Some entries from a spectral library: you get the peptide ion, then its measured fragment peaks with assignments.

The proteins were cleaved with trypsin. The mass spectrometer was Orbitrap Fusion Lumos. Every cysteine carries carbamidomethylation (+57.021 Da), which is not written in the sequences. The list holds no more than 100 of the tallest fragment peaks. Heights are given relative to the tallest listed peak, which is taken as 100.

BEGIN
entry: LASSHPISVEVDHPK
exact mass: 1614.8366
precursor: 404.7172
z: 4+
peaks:
  136.0751=44
  141.1014=9
  143.1172=9
  147.1124=87 y1
  157.1330=79 a2
  158.0922=10
  159.0769=11
  159.0909=9
  159.1122=24
  173.0921=9
  173.1283=11
  175.1185=71
  183.1118=13
  183.1490=34
  185.1278=42 b2
  185.1644=9
  187.1071=14
  187.1436=10
  197.1036=9
  197.1279=10
  201.0867=8
  201.1227=17
  209.1389=10
  211.1448=16
  215.1390=23
  218.1493=18
  221.1023=8
  225.0979=31
  226.1543=26 y2-H2O
  229.1189=12
  233.1642=12
  235.1182=22
  240.1337=10
  243.1340=13
  244.1653=100 y2
  249.0988=15
  253.0928=28
  260.1967=11
  274.6611=9
  276.1095=10
  276.1559=8
  288.2024=13
  289.1613=9 y5-H2O++
  294.1193=15 int SSH-H2O
  298.1704=12
  304.1720=10
  312.1305=43 int SSH
  337.1576=10
  352.1609=24 int VDH
  353.6800=12 y6-H2O++
  363.2155=13 y3-H2O
  365.1587=9
  381.2236=37 y3
  383.1670=32 int ASSH
  384.6913=29
  387.1910=10
  418.2054=11
  435.1988=19
  452.1715=9
  453.2107=12
  458.2693=12
  463.1957=13
  481.2049=28 int EVDH
  494.2698=15
  496.2510=53 b5
  500.7986=18
  506.7990=15
  516.7557=11
  517.2560=35
  522.2712=12
  526.2832=12 int PISVE
  532.2468=37
  542.2350=10
  549.2570=18
  550.7530=21
  558.3137=11
  565.3036=11
  578.2564=8
  591.2895=44
  593.2933=15
  595.3188=60 y5
  609.3002=33
  614.3597=12
  631.3176=47
  652.3389=10
  662.3259=38
  680.3388=34
  690.3568=18
  706.3514=38 y6-H2O
  708.3655=12
  724.3619=64 y6
  768.3756=28
  779.3945=11
  784.4639=19
  823.4253=10 y7
  877.4307=19
  878.4205=8
  910.4603=27 y8
  1102.5901=10 b11-H2O
  1120.5944=27 b11
END
Match confidence: very high, 99%

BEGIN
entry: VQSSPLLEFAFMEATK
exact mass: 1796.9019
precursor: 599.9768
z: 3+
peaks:
  147.1124=31 y1
  157.1332=31
  159.0912=9
  169.0973=8
  169.1328=12
  173.1283=17
  175.1186=13
  183.1491=9
  185.1280=24
  185.1656=8
  186.1229=7
  187.1077=7
  191.1180=13
  193.0974=9
  197.1281=19
  199.1800=14
  201.1230=16
  211.1077=7 b2-NH3
  211.1439=14
  215.1393=13
  217.1333=35
  219.1123=12
  225.1232=6
  226.1187=10
  227.1756=15
  228.1339=30 b2
  233.1649=6
  236.1315=9
  242.1860=18
  243.1343=21
  245.1281=41
  246.1813=12
  248.1598=15 y2
  249.1245=10
  251.1207=7
  310.1755=7
  319.1983=21 y3
  327.7204=15
  339.1653=9
  355.1624=7 y6-NH3++
  356.1660=12
  358.2122=27
  363.6761=7 y6++
  367.1975=10
  384.1908=9 b4-H2O
  384.2619=15
  385.2076=7 int SSPL
  402.2029=9 b4
  408.1587=8 int FME
  417.2112=13
  430.2355=9 y4-H2O
  439.2593=10
  445.2061=9
  448.2390=25 y4
  448.7830=7
  453.2696=8 int PLLE
  462.7773=8
  464.2857=10
  469.2460=18
  486.3086=8
  495.2568=12 y13+++
  537.2833=13
  538.9937=40
  552.3430=7
  565.3299=12
  576.3452=8
  578.3289=23
  579.2802=38 y5
  580.2762=8
  594.3221=14 b6-H2O
  611.8644=11
  612.3373=37 b6
  628.3167=11
  629.3802=13
  642.3222=17
  691.4131=33
  725.4205=11 b7
  726.3502=68 y6
  737.4066=7
  751.4051=13
  755.4094=23
  759.4606=14
  787.4673=7
  789.3760=9
  797.3864=52 y7
  807.9825=16
  808.4940=10
  820.4557=40
  821.4487=6
  836.4534=11 b8-H2O
  854.4618=18 b8
  911.4398=15
  924.5620=9
  933.5401=22
  944.4581=41 y8
  1055.4852=8 y9-H2O
  1058.5020=9
  1073.5000=27 y9
  1129.6617=100
  1186.5861=11 y10
END
Match confidence: very high, 99%